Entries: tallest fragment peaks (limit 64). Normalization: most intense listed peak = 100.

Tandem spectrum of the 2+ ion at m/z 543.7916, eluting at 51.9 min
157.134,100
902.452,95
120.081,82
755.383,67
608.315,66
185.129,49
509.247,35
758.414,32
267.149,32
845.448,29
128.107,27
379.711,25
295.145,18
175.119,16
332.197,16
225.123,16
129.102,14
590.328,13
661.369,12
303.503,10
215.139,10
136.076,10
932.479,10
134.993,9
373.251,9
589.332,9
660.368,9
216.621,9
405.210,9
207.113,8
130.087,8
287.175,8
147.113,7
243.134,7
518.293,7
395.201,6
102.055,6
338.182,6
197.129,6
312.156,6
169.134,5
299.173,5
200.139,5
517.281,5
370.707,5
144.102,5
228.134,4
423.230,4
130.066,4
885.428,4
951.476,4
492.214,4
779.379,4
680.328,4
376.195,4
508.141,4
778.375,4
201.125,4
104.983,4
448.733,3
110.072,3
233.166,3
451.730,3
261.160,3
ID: AIFFVNGYR
Posterior probability: 0.99
Mods: none; Formula: C53H75N13O12; Monoisotopic mass: 1085.5658 Da; Precursor error: +2.6 ppm; Backbone bonds with an ion: 7 of 8; Measured neutral mass: 1085.569 Da; Residues whose order the peaks leave open: A1-I2
Peaks accounted for:
  157.134 a2
  902.452 y7
  120.081 immonium F
  755.383 y6
  608.315 y5
  185.129 b2
  509.247 y4
  267.149 internal FF-CO
  295.145 internal FF
  175.119 y1
  332.197 b3
  136.076 immonium Y
  395.201 y3
  338.182 y2
  885.428 y7-NH3
  233.166 internal IF-CO
  451.730 y7++
  261.160 internal IF

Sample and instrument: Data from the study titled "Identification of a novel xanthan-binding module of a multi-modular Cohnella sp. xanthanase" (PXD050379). The specimen is from Cohnella sp. Sample conditions: strain: 56 VKM B-36720; genome: JAZDQE000000000; material: culture supernatant (secretome); extract: in-gel tryptic digest. The proteins were cleaved with trypsin. Tandem mass spectra were obtained on Q Exactive HF by means of HCD fragmentation.